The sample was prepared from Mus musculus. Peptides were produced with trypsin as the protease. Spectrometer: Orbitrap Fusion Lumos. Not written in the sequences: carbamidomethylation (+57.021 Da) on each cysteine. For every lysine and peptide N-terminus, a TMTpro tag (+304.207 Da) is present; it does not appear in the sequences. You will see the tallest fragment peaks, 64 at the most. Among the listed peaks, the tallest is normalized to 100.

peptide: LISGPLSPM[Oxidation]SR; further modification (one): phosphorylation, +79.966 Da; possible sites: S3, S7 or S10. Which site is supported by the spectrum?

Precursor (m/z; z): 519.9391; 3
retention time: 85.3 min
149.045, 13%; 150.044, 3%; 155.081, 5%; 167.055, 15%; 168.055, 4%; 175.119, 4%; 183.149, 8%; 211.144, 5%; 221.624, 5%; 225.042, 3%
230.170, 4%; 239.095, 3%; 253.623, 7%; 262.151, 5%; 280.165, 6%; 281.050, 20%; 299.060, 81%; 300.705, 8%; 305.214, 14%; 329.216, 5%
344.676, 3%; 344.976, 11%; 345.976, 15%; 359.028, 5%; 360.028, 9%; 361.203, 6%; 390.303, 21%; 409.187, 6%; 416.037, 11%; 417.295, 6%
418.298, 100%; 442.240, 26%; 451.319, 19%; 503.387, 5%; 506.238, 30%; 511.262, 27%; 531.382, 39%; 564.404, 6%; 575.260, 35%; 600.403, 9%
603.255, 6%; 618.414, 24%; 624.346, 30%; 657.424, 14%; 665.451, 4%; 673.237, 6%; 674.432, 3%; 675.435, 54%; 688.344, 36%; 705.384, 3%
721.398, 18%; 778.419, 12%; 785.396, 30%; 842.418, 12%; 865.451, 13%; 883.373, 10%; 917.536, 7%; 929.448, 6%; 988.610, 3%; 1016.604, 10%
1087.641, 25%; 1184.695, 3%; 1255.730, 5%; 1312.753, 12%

The site is S7: LISGPLS[Phospho]PM[Oxidation]SR. The observation of y4++ at 253.623, y3+ at 409.187 and y4+ at 506.238 is consistent with S7 and inconsistent with S10. Checked against b3+ at 618.414, b4+ at 675.435 and y7+ at 883.373: S7 fits, no fit for S3.

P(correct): 99%
Peak labels: 175.119 y1+, 262.151 y2+, 409.187 y3+, 506.238 y4+, 253.623 y4++, 673.237 y5+, 883.373 y7+, 418.298 b1+, 531.382 b2+, 618.414 b3+, 675.435 b4+, 442.240 y4-CH4SO+, 221.624 y4-CH4SO++, 575.260 y5-H3PO4+, 688.344 y6-H3PO4+, 344.676 y6-H3PO4++, 785.396 y7-H3PO4+, 842.418 y8-H3PO4+, 929.448 y9-H3PO4+, 600.403 b3-H2O+, 657.424 b4-H2O+, 390.303 a1+, 503.387 a2+, 155.081 int. GP, 183.149 int. PL-CO, 211.144 int. PL, 305.214 whole tag